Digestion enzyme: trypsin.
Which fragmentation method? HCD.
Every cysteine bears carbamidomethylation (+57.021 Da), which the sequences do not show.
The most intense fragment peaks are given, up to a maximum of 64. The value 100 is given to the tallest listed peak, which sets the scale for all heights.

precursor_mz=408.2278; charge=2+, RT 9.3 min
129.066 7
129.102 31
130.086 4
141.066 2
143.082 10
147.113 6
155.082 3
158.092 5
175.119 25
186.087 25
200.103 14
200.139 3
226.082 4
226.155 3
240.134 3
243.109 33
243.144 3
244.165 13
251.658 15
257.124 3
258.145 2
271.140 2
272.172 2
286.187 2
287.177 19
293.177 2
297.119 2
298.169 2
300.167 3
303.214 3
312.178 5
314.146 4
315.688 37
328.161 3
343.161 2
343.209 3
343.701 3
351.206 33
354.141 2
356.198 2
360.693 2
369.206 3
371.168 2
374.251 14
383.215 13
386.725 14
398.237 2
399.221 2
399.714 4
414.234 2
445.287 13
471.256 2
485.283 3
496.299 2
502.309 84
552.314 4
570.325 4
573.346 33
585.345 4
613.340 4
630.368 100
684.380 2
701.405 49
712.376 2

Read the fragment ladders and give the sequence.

The 2+ precursor at m/z 408.2278 corresponds to a neutral mass of 814.441 Da.

Starting from water plus a proton (19.018), the y series reads from the C-terminus:
y1 175.119: +156.101 = R
y2 303.214: +128.095 = K
y3 374.251: +71.037 = A
y4 445.287: +71.036 = A
y5 502.309: +57.022 = G
y6 573.346: +71.037 = A
y7 630.368: +57.022 = G
y8 701.405: +71.037 = A
From the last y ion to the whole peptide (MH+): 114.04 = tentatively N, or G + G

b series from the N-terminal end, starting value H+ (1.007):
b2 186.087: +185.080 = perhaps A + N, or G + Q (order unknown)
b3 243.109: +57.022 = G
b4 314.146: +71.037 = A
b5 371.168: +57.022 = G

What the steps support is {114.04}AGAGAAKR; they leave the rest open.

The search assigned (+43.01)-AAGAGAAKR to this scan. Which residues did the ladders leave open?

Gap 114.04 -> (+43.01)-A (114.043)
Its calculated mass is 814.441 Da, and the precursor gives 814.441.

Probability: 99%
Assigned peaks: [(129.066, "internal AG"), (143.082, "internal AA"), (158.092, "a2"), (175.119, "y1"), (186.087, "b2"), (200.103, "internal AGA"), (200.139, "internal AK"), (243.109, "b3"), (243.144, "y5-NH3++"), (251.658, "y5++"), (257.124, "internal AGAG"), (271.140, "internal AGAA"), (286.187, "y2-NH3"), (287.177, "y6++"), (303.214, "y2"), (314.146, "b4"), (315.688, "y7++"), (351.206, "y8++"), (371.168, "b5"), (374.251, "y3"), (399.221, "parent-H2O++"), (399.714, "parent-NH3++"), (445.287, "y4"), (485.283, "y5-NH3"), (502.309, "y5"), (573.346, "y6"), (613.340, "y7-NH3"), (630.368, "y7"), (684.380, "y8-NH3"), (701.405, "y8")]